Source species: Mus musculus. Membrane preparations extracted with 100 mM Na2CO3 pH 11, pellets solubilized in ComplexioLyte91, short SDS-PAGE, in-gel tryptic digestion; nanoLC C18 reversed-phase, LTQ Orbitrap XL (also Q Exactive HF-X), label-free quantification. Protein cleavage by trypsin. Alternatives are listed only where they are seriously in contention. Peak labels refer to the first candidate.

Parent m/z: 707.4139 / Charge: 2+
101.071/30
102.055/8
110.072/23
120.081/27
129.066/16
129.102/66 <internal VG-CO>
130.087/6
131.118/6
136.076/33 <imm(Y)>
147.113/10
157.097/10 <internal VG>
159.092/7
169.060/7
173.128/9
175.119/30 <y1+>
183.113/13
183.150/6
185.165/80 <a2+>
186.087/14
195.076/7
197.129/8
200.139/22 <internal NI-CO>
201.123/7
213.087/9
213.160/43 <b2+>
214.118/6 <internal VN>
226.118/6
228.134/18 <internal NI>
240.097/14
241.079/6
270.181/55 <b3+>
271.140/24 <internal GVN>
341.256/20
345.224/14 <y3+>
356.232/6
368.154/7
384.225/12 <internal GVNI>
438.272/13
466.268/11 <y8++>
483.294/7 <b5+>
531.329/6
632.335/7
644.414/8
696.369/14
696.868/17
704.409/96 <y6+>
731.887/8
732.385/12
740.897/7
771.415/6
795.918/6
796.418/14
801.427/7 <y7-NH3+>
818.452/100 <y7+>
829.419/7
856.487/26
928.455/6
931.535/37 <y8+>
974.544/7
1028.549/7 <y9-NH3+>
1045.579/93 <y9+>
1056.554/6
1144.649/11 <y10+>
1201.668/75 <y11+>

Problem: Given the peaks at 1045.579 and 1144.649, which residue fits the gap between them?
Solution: Here the gap is 99.070, a match for valine (V) with its residue mass of 99.068.

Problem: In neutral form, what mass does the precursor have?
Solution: By the relation M = (m/z − 1.00728) × 2, M is 1412.813 Da.

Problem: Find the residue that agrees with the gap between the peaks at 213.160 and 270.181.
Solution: Measured gap 57.021 versus residue mass 57.021: a match to glycine (G).

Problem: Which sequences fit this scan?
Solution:
* LVGVNINPYVAVR (0.99)